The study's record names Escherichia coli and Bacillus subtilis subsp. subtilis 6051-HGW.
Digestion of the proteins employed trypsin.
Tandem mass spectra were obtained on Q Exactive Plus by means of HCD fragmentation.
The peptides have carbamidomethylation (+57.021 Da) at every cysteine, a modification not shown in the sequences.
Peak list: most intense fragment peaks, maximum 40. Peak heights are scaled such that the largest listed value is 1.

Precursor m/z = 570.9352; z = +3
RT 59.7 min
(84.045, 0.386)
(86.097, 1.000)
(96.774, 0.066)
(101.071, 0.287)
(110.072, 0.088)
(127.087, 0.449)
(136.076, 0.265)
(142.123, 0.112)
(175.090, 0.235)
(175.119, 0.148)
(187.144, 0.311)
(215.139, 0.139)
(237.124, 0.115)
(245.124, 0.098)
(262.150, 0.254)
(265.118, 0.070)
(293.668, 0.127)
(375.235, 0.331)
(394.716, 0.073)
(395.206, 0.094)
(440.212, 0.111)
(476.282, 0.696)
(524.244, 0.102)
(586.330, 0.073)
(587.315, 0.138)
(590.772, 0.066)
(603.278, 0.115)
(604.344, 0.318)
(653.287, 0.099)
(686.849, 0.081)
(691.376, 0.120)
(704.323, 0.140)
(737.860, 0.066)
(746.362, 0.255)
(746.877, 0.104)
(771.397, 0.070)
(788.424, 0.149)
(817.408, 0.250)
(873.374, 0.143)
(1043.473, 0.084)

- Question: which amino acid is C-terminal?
  Arginine, R.

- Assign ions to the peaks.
  175.119 y1 +R
395.206 y3 +YG
524.244 y4 +E
653.287 y5 +E
873.374 y7 +GY
1043.473 y9 +GI
590.772 y10++ +H
175.090 a2
84.045 imm E-H2O
86.097 imm L/I
101.071 imm Q
110.072 imm H
136.076 imm Y

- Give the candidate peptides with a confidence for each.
  AMQLSHGIGYEEYGR
Est. probability: 99%
Other candidates: none found

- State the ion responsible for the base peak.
  The ion imm L/I accounts for m/z 86.097: the immonium ion of leucine or isoleucine.